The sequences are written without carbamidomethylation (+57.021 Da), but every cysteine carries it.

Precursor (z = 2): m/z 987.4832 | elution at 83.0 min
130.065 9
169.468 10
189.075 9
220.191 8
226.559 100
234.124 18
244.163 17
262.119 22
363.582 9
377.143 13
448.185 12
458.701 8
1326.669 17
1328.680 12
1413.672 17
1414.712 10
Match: NFDALSPWEQVGEGTVPK (fairly high)
Monoisotopic mass: 1972.9531 Da
Mass error: -0.6 ppm
Explained intensity: 34%
Cleavages seen: 5 of 17
Residues the ladder does not order: N1-F2, L5-S6, P7-V16, P17-K18
Fragment ions: 234.124: a2 | 244.163: y2 | 262.119: b2 | 377.143: b3 | 448.185: b4 | 1326.669: y12

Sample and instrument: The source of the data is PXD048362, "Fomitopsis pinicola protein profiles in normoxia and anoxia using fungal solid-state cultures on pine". The sample originates from Fomitopsis pinicola. Enzyme: trypsin. The mass spectrometer was Orbitrap Exploris 480.